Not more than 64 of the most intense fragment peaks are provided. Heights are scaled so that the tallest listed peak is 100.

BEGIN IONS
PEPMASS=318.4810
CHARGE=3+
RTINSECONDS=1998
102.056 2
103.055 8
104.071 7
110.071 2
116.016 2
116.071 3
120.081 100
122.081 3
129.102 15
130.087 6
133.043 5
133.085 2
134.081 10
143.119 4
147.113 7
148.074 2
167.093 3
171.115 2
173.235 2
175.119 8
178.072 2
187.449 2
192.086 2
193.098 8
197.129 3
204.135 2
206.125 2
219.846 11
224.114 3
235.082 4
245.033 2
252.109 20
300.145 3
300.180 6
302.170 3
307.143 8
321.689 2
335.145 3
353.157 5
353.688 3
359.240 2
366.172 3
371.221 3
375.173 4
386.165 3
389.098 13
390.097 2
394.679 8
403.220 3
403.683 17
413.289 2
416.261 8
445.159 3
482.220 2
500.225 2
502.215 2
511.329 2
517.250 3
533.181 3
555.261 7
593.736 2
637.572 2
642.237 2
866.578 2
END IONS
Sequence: FGH(cam)TFC(cam)K
Assignment confidence: fairly confident
Other candidates: nothing close
Modifications: carbamidomethylation on H3 and carbamidomethylation on C6; Elemental formula: C43H60N12O11S; Monoisotopic mass: 952.4225 Da; Matched intensity: 57%; Bonds covered: 6 of 6; Species: Homo sapiens; Observed mass: 952.421 Da; Residues whose order the peaks leave open: none
Annotation: immonium H at 110.071 | immonium F at 120.081 | y1-H2O at 129.102 | y1-NH3 at 130.087 | immonium C(cam) at 133.043 | y1 at 147.113 | GH(cam)-CO internal at 224.114 | GH(cam) internal at 252.109 | y2 at 307.143 | GH(cam)T-H2O internal at 335.145 | GH(cam)T internal at 353.157 | y5-H2O²⁺ at 366.172 | y5²⁺ at 375.173 | y6-H2O²⁺ at 394.679 | y6²⁺ at 403.683 | b4-H2O at 482.220 | b4 at 500.225 | y4 at 555.261

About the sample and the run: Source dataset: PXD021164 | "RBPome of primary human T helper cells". The sample under study is from Homo sapiens. Protein digestion was performed with trypsin. Precursors were fragmented using HCD; instrument: Q Exactive HF.